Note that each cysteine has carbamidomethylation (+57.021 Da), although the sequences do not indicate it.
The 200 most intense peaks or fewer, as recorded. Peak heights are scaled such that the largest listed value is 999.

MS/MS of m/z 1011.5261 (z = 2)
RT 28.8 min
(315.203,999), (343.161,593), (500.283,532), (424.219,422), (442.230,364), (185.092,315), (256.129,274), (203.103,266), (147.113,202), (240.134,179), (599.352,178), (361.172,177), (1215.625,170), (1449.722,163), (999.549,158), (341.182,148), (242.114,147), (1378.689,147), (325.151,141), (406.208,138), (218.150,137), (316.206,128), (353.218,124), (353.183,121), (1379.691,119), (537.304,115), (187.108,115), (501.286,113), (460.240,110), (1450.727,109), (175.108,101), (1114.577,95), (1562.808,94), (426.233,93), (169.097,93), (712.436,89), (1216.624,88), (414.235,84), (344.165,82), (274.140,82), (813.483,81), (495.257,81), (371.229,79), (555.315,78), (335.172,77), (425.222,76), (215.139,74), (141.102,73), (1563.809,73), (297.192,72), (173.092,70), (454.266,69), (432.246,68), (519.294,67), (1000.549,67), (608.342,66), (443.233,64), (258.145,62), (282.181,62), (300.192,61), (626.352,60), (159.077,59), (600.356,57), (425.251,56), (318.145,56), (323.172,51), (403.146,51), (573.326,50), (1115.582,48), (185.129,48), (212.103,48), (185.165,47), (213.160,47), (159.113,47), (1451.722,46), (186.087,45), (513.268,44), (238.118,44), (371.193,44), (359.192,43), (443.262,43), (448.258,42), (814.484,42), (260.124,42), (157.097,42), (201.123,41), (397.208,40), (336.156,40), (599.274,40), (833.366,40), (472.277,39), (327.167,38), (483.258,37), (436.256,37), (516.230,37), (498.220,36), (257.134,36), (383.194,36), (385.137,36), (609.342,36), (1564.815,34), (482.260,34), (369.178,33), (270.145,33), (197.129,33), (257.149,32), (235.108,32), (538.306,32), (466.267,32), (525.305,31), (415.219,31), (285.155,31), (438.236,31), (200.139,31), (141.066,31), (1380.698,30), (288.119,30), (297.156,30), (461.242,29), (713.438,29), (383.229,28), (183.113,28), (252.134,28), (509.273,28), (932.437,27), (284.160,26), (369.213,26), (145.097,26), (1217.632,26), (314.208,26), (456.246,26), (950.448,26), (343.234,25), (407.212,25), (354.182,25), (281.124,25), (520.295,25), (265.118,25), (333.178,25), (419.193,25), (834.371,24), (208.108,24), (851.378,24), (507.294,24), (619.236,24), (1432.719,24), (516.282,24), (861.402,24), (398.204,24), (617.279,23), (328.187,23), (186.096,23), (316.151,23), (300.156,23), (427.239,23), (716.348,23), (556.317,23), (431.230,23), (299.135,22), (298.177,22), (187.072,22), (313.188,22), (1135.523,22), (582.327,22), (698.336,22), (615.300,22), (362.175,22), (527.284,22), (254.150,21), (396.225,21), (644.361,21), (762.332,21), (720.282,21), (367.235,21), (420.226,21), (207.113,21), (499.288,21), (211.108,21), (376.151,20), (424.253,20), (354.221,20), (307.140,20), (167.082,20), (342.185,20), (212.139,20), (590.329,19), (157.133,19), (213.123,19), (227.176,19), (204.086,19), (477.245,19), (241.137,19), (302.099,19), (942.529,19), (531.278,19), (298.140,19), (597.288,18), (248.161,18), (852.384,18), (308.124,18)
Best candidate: TTASVIAYTDGETLVGQPAK (prob. 99%)
Chemical formula: C88H144N22O32
Theoretical neutral mass: 2021.0317 Da
Matched intensity: 69%
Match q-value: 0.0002
Source protein: Chaperone protein DnaK (dnaK, A0AAW4BBY5)
Observed mass: 2021.038 Da
Order taken from the database: none
Peak assignments: internal-AS-H2O = 141.066, internal-PA-CO = 141.102, internal-TA-CO = 145.097, y_1 = 147.113, internal-VG = 157.097, internal-IA-CO = 157.133, internal-AS = 159.077, internal-SV-CO = 159.113, internal-PA = 169.097, internal-TA = 173.092, a_2 = 175.108, b_2-H2O = 185.092, internal-IA = 185.129, internal-VI-CO = 185.165, internal-GQ = 186.087, internal-GE = 187.072, internal-SV = 187.108, internal-TL-H2O = 197.129, y_2-H2O = 200.139, y_2-NH3 = 201.123, b_2 = 203.103, internal-AY-CO = 207.113, internal-VI = 213.160, internal-TL = 215.139, y_2 = 218.150, internal-AY = 235.108, internal-ASV-H2O = 240.134, internal-ASV-H2O isotope = 241.137, internal-TAS-H2O = 242.114, b_3-H2O = 256.129, b_3-H2O isotope = 257.134, internal-ASV = 258.145, internal-TAS = 260.124, internal-YT = 265.118, b_3 = 274.140, internal-SVI-H2O = 282.181, internal-VGQ = 285.155, internal-GET = 288.119, internal-QPA = 297.156, y_3-H2O = 297.192, y_3-NH3 = 298.177, internal-SVI = 300.192, internal-DGE = 302.099, internal-TLV = 314.208, y_3 = 315.203, y_3 isotope = 316.206, internal-AYT-H2O = 318.145, a_4 = 333.178, internal-AYT = 336.156, b_4-H2O = 343.161, b_4-H2O isotope = 344.165, internal-TASV = 359.192, b_4 = 361.172, b_4 isotope = 362.175, internal-ASVI = 371.229, internal-TDGE = 403.146, y_4-H2O = 425.251, y_4-NH3 = 426.233, y_4-NH3 isotope = 427.239, a_5 = 432.246, b_5-H2O = 442.230, b_5-H2O isotope = 443.233, y_4 = 443.262, b_5 = 460.240, b_5 isotope = 461.242, y_5-NH3 = 483.258, y_5 = 500.283, y_5 isotope = 501.286, b_6-H2O = 555.315, b_6-H2O isotope = 556.317, b_6 = 573.326, y_6-NH3 = 582.327, y_6 = 599.352, y_6 isotope = 600.356, b_7-H2O = 626.352, b_7 = 644.361, y_7 = 712.436, y_7 isotope = 713.438, y_8 = 813.483, y_8 isotope = 814.484, y_9 = 942.529, y_10 = 999.549, y_10 isotope = 1000.549, y_11 = 1114.577, y_11 isotope = 1115.582, y_12 = 1215.625, y_12 isotope = 1216.624, y_12 2nd isotope = 1217.632, y_13 = 1378.689, y_13 isotope = 1379.691, y_13 2nd isotope = 1380.698, y_14 = 1449.722, y_14 isotope = 1450.727, y_14 2nd isotope = 1451.722, y_15 = 1562.808, y_15 isotope = 1563.809, y_15 2nd isotope = 1564.815

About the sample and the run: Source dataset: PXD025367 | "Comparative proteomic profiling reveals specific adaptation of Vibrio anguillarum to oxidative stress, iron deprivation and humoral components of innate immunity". Source organism: Vibrio anguillarum. The protease here was trypsin. Acquisition details: instrument Q Exactive, fragmentation HCD.